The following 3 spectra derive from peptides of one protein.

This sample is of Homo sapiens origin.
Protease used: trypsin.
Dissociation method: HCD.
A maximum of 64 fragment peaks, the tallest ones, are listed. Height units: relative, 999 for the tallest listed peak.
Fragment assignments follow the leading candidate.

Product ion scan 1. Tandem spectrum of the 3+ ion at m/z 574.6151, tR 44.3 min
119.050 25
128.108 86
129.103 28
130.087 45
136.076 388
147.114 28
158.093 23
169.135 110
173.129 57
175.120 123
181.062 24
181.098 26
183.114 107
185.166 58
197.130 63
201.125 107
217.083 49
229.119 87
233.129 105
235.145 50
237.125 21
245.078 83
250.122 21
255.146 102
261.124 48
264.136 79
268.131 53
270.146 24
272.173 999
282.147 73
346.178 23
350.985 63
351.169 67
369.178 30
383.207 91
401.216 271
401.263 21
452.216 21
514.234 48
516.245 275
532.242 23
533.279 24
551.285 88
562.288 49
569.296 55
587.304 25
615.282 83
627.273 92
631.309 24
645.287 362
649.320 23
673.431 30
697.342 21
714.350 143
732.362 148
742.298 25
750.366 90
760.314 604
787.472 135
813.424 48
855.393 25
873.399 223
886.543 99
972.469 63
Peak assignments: 272.173 [y2], 760.314 [y6], 136.076 [Y immonium], 645.287 [y5], 516.245 [y4], 401.216 [y3], 873.399 [y7], 732.362 [b7-H2O], 175.120 [y1], 183.114 [b2-H2O], 201.125 [b2], 255.146 [y2-NH3], 627.273 [y5-H2O], 383.207 [y3-H2O], 750.366 [b7], 229.119 [int. LD], 245.078 [int. DE], 972.469 [y8], 173.129 [a2], 569.296 [b6-H2O], 562.288 [int. PTTYV], 217.083 [int. DE-CO], 742.298 [y6-H2O], 587.304 [b6], 855.393 [y7-H2O], 270.146 [b3-H2O], 158.093 [y1-NH3]
What it could be:
* VTSPTTYVLDEDEPR (confidence 99%)

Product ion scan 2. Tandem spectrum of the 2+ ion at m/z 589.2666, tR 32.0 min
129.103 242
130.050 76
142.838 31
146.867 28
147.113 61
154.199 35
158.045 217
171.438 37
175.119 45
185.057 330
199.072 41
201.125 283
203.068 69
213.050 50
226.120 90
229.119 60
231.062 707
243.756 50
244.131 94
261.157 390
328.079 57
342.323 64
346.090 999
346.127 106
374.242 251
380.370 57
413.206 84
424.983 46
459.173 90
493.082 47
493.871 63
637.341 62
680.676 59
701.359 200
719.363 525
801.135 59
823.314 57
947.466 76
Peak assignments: 346.090 [b3], 231.062 [b2], 719.363 [y6], 261.157 [y2], 201.125 [int. DI-CO], 374.242 [y3], 129.103 [y1-H2O], 346.127 [int. ETD], 244.131 [y2-NH3], 459.173 [b4], 947.466 [y8], 203.068 [a2], 147.113 [y1], 229.119 [int. DI], 328.079 [b3-H2O], 213.050 [b2-H2O]
What it could be:
* N[+0.9840]DDIETDINK (confidence 99%)

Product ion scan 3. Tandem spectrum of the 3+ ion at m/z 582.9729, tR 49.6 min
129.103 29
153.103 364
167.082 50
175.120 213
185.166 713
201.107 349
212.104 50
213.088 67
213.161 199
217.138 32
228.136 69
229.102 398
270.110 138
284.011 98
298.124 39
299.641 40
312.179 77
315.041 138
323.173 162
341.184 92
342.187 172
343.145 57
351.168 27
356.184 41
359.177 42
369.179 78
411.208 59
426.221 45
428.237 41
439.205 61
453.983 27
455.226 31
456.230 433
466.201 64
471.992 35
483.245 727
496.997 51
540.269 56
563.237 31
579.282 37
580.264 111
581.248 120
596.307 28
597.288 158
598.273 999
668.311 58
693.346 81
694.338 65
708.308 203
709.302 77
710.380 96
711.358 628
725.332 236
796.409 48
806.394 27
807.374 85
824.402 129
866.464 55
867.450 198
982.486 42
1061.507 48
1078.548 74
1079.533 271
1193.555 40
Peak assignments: 598.273 [y5], 483.245 [y4], 185.166 [a2], 711.358 [y6], 456.230 [int. PMLN], 229.102 [int. PM], 201.107 [int. PM-CO], 1079.533 [y10], 175.120 [y1], 213.161 [b2], 867.450 [y8], 342.187 [int. PML], 597.288 [y11++], 270.110 [int. PDG], 581.248 [y5-NH3], 369.179 [int. PDGV], 312.179 [y2], 228.136 [int. LN], 213.088 [int. PD], 694.338 [y6-NH3], 668.311 [int. PMLNPD], 540.269 [y10++], 212.104 [int. NP], 1061.507 [y10-H2O], 426.221 [y3], 982.486 [y9], 359.177 [int. MLN], 356.184 [y6++], 299.641 [y5++]
What it could be:
* IVPMLNPDGVIN[+0.9840]GNHR (confidence 99%)

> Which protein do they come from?
Cytosolic carboxypeptidase 1 (AGTPBP1, Q9UPW5).

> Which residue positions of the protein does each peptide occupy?
NDDIETDINK (396-405), IVPMLNPDGVINGNHR (955-970), VTSPTTYVLDEDEPR (1166-1180).

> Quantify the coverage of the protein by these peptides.
41 of 1226 residues, which is 3%.